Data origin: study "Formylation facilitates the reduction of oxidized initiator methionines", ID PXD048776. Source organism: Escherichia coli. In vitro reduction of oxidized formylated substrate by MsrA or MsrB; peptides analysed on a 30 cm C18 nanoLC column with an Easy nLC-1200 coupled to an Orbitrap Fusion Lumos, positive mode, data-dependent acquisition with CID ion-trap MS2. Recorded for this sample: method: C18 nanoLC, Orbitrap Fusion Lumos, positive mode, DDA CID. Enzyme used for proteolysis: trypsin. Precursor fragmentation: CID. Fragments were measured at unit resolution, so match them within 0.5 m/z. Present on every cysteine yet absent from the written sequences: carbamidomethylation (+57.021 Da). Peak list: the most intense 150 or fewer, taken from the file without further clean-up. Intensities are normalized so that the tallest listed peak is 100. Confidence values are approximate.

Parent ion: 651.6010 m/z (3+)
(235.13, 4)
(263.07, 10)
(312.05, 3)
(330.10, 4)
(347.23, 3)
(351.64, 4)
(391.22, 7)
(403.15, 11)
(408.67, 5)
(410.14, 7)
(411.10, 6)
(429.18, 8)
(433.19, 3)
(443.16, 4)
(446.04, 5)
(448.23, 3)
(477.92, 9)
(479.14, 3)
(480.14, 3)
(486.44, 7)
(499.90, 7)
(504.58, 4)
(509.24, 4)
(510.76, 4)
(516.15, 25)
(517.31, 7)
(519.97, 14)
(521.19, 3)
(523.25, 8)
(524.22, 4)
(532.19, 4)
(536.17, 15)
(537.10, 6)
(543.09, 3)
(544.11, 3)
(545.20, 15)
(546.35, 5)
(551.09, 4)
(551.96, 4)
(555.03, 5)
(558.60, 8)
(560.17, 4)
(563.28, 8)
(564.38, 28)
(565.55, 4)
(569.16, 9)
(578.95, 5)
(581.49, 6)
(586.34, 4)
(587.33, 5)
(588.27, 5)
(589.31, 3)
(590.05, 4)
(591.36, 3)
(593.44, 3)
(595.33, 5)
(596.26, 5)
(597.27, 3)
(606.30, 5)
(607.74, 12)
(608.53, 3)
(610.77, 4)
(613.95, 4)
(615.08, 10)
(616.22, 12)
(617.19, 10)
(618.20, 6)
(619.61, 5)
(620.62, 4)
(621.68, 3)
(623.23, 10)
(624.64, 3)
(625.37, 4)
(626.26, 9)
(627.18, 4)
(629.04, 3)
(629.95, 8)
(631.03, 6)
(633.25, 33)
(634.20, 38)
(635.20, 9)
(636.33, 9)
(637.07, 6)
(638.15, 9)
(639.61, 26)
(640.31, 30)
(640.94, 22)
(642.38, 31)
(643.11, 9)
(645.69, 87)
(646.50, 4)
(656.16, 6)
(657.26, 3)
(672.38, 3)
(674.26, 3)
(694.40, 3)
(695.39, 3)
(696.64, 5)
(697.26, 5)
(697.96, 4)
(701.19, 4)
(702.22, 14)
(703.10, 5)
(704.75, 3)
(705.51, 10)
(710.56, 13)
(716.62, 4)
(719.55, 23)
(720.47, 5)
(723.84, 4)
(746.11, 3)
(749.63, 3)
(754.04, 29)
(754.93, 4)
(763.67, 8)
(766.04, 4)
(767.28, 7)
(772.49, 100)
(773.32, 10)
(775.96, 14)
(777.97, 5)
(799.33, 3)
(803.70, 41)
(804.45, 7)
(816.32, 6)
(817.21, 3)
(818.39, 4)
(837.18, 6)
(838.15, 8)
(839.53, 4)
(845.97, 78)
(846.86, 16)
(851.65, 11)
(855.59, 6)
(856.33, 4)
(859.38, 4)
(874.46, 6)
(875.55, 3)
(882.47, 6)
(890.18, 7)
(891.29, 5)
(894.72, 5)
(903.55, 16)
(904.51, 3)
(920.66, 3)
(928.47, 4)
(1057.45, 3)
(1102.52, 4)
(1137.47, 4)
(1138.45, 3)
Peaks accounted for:
| m/z | ion |
|---|---|
| 263.07 | b2 |
| 403.15 | y3 |
| 410.14 | b3 |
| 516.15 | y4 |
| 517.31 | y4 13C |
| 564.38 | y13+++ |
| 569.16 | b9++ |
| 626.26 | b10++ |
| 645.69 | parent-H2O+++ |
| 702.22 | y5 |
| 703.10 | y5 13C |
| 710.56 | b11-H2O++ |
| 719.55 | b11++ |
| 772.49 | y12++ |
| 775.96 | b12++ |
| 816.32 | y6 |
| 817.21 | y6 13C |
| 845.97 | y13++ |
| 903.55 | y14++ |
| 1137.47 | b9 |
| 1138.45 | b9 13C |
Call: FDFPDRDDENWLCHS 99%
PTMs: only the fixed ones
Formula: C85H113N23O29S
Monoisotopic mass: 1951.7795 Da
Precursor mass error: +0.8 ppm
Share of listed intensity explained: 34%
Bond coverage: 7 of 14
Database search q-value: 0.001
Source protein: Succinate dehydrogenase flavoprotein subunit (sdhA, P0AC43)
Location: 543-557
Measured neutral mass: 1951.781 Da
Specificity: one end was not made by the enzyme
Stretches of unproven order: P4-E9, C13-S15